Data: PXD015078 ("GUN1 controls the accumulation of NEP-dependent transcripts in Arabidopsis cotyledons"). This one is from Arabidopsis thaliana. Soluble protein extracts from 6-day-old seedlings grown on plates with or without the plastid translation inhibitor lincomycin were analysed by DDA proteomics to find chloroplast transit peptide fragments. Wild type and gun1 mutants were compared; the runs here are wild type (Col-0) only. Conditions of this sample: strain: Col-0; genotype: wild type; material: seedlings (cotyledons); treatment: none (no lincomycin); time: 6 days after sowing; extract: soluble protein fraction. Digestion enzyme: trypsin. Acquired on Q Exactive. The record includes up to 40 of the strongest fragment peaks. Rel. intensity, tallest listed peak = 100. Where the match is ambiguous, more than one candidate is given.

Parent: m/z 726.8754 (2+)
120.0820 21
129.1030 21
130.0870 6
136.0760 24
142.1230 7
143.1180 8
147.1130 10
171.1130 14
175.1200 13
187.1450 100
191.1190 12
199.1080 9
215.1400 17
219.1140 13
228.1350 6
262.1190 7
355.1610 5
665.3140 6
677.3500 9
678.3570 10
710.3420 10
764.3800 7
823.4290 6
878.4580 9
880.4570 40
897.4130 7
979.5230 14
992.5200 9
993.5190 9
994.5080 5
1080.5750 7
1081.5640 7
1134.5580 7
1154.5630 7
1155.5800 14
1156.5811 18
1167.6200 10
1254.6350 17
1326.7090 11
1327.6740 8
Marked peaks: y1 +R at 175.1200; y6 at 710.3420; y7 +L at 823.4290; y8 +G at 880.4570; y9 +V at 979.5230; y10 +T at 1080.5750; y11 +S at 1167.6200; y12 +S at 1254.6350; b2 +TP at 199.1080; b4-18 at 355.1610; a2 at 171.1130; immonium F at 120.0820
Peptide candidates:
1) TPSSTVGLSETFAR (99%)
Modifications: none; Molecular formula: C62H101N17O23; Calculated monoisotopic mass: 1451.7256 Da; Mass error: +7.3 ppm; Bonds covered: 8 of 13; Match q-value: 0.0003